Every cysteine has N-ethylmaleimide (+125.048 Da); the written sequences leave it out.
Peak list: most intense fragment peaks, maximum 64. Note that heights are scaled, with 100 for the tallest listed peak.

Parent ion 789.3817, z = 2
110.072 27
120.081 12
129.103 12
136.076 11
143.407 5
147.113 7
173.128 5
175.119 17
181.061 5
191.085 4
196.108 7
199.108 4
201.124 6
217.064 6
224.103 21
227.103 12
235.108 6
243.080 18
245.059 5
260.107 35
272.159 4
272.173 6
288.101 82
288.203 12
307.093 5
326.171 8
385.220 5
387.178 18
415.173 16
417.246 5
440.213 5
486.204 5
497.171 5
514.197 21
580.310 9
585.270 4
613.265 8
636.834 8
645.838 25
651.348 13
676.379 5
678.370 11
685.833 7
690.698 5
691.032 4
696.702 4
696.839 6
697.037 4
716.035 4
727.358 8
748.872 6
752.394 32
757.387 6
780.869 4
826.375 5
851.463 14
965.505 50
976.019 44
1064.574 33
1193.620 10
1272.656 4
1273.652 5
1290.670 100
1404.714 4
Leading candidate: (ac)-MNPEVNVTAYELR
Estimated probability: 80%
Also possible: none
Measured neutral mass: 1576.749 Da
Peak identities:
136.076  imm(Y)
173.128  int(VT-CO)
175.119  y1
199.108  int(PE-CO)
201.124  int(VT)
227.103  int(PE)
235.108  int(AY)
260.107  a2
272.159  int(VTA)
288.101  b2
288.203  y2
326.171  int(PEV)
417.246  y3
440.213  int(NPEV)
486.204  a4
497.171  b4-NH3
514.197  b4
580.310  y4
585.270  a5
613.265  b5
636.834  y11-H2O++
645.838  y11++
651.348  y5
752.394  y6
780.869  p-NH3++
826.375  b7
851.463  y7
965.505  y8
1064.574  y9
1193.620  y10
1272.656  y11-H2O
1273.652  y11-NH3
1290.670  y11
1404.714  y12

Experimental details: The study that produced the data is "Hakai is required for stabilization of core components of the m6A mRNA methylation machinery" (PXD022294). Sample organism: Drosophila melanogaster. Sample details: strain: S2R+; material: cells; genotype: control knockdown (lacZ dsRNA). The proteins had been digested by trypsin. Run on Q Exactive Plus, fragmented with HCD.